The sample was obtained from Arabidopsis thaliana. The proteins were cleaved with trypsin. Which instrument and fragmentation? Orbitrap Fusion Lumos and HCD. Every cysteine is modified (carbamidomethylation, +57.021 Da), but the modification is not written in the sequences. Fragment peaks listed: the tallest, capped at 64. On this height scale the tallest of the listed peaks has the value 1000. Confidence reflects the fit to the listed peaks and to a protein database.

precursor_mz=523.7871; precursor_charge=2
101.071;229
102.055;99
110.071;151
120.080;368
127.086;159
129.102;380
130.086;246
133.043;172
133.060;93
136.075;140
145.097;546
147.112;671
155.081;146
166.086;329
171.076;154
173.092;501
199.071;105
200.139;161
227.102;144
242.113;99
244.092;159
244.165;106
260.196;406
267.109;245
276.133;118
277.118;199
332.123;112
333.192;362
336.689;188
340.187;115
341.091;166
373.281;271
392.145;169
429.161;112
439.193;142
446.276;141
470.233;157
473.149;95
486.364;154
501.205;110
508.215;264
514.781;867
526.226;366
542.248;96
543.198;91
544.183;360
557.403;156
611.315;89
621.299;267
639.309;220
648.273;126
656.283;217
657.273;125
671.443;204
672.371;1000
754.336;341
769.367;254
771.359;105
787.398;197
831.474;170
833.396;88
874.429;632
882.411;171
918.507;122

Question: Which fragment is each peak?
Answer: 101.071 is a1, 129.102 is y1-H2O, 130.086 is y1-NH3, 133.043 is Imm-C(cam), 147.112 is y1, 199.071 is b2-NH3, 260.196 is y2, 373.281 is y3, 473.149 is b4-NH3, 486.364 is y4, 514.781 is precursor-H2O++, 543.198 is b5-H2O, 544.183 is b5-NH3, 557.403 is y5, 656.283 is b6-H2O, 671.443 is y6, 769.367 is b7-H2O, 831.474 is y7, 918.507 is y8

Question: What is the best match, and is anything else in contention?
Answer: {"QSCNALLLK": 0.99}
Further peaks fit a co-eluting peptide: ATSDPEIWK (2+), giving 173.092 is b2, 333.192 is y2, 446.276 is y3, 672.371 is y5, 787.398 is y6, 874.429 is y7